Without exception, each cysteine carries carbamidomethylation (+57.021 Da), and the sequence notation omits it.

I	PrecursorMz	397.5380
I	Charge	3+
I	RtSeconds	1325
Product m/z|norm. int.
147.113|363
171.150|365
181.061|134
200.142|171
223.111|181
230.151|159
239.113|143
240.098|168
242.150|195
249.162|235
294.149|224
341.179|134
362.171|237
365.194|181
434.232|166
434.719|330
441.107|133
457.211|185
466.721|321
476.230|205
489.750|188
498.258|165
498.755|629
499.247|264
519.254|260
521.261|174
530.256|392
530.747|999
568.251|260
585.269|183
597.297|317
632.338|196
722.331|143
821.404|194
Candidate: LQQVHQYM[+15.9949]K
Match probability: 0.99
Modified residues: oxidation on M8
Mass error: +0.7 ppm
Intensity explained: 40%
Bonds covered: 7 of 8
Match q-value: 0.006
Order not shown by the fragments: L1-Q2
Fragment annotation: y1 at 147.113 | y2-CH4SO at 230.151 | b2 at 242.150 | y2 at 294.149 | internal-QVH at 365.194 | y3 at 457.211 | y7-NH3++ at 466.721 | y8-NH3++ at 530.747 | y4-NH3 at 568.251 | y4 at 585.269 | y5 at 722.331 | y6 at 821.404

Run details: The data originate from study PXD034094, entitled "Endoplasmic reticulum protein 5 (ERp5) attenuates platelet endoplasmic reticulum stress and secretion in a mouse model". Species of origin: Mus musculus. Conditions of this sample: genotype: wild type; material: platelet releasate; treatment: thrombin 0.5 U/ml; time: 5 min; sex: male. Digestion was done with trypsin. The mass spectrometer used was Q Exactive HF, with HCD as the fragmentation method.